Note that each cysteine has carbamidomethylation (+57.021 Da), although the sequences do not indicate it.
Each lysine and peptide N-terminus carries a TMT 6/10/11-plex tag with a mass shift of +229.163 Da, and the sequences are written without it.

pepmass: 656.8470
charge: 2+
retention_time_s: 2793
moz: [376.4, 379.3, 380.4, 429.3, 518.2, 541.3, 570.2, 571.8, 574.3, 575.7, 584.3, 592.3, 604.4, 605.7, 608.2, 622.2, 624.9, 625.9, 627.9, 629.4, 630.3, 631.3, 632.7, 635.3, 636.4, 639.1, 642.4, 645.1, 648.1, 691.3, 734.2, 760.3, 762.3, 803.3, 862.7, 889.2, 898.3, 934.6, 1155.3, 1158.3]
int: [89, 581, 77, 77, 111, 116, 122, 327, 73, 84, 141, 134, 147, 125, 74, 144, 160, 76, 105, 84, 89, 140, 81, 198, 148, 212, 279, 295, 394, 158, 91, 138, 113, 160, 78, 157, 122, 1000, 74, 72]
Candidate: AQYVAGN[Deamidated]GFR
Probability correct: 98%
Mods: deamidation on N7
Formula: C56[13C]4H90N15[15N]O17
Theoretical neutral mass: 1311.6774 Da
Precursor error: +1.5 ppm
Source protein: Anaphase-promoting complex subunit 4 (ANAPC4, Q9UJX5)
Residues the ladder does not order: A1-Q2, G6-N7, G8-R10
Peak annotations: y3+ 379.3 | y6+ 622.2 | b2+ 429.3 | b3+ 592.3 | b4+ 691.3 | b5+ 762.3 | b7+ 934.6 | b3-H2O+ 574.3 | prec-H2O++ 648.1 | y3+ M+1 380.4

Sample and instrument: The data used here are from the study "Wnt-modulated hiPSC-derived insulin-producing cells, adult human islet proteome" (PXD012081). Sample origin: Homo sapiens. The sample: run type: fraction series; material: hiPSC-derived pancreatic endocrine cells and adult pancreatic islets (mixed in TMT pool); extract: basic pH reversed-phase peptide fraction. Digested with trypsin. The instrument was Orbitrap Fusion, and the fragmentation method was CID. Expect fragment mass errors of up to 0.5 m/z.